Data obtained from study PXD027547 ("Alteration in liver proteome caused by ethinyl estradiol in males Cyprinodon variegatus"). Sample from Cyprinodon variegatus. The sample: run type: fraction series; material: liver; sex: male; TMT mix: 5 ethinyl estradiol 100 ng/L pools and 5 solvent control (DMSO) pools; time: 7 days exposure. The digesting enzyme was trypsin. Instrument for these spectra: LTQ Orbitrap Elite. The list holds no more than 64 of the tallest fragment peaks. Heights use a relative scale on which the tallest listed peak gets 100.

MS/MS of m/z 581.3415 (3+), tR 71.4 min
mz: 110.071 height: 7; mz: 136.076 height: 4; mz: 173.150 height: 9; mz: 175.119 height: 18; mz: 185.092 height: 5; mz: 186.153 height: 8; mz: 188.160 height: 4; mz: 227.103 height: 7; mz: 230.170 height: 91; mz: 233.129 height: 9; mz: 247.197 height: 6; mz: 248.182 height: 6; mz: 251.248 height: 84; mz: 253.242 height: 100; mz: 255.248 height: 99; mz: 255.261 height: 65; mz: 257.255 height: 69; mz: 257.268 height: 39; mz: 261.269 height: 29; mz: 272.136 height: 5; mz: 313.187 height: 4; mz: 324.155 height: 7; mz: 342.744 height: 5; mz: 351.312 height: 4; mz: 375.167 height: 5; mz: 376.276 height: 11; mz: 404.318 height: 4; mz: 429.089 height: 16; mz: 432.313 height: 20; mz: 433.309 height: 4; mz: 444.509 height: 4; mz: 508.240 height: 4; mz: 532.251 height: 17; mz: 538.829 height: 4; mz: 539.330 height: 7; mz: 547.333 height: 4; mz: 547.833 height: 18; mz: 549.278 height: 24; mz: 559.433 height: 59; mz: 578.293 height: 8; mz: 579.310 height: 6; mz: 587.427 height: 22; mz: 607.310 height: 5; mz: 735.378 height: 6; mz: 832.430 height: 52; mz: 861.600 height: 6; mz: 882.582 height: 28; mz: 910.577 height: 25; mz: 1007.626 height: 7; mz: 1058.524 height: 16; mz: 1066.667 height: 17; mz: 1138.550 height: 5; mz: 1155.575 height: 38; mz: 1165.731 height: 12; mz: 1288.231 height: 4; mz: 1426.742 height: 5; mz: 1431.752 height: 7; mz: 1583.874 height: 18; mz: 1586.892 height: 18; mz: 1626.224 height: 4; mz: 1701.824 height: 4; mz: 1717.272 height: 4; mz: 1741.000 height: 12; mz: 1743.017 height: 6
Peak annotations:
cleaved tag 230.17
a1 559.43
y7 832.43
y10 1155.58
a4 882.58
b4 910.58
y4 549.28
b1 587.43
b6++ 547.83
y1 175.12
y4-NH3 532.25
y9 1058.52
y10++ 578.29
internal PPE 324.16
b5 1007.63
y6 735.38
internal PPEPSV 607.31
internal PYN 375.17
y2-NH3 272.14
y10-NH3 1138.55
b2++ 342.74
immonium Y 136.08
b6-H2O++ 538.83
internal PPEPS 508.24
Matches: {"[TMT6plex]-K[TMT6plex]PPEPSVPYNR": "99%"}
Modified residues: a TMT 6/10/11-plex tag on the N-terminus and a TMT 6/10/11-plex tag on K1; Calculated mass: 1740.9928 Da; Precursor error: +5.6 ppm; Matched intensity: 39%; Bonds covered: 7 of 10; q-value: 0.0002; Protein match: Non-muscle caldesmon-like (A0A3Q2EEK0); Residues: 126-136; Protein's organism: Cyprinodon variegatus; Precursor neutral mass: 1741.003 Da; Order not fixed by the main ion series: P3-E4, P8-N10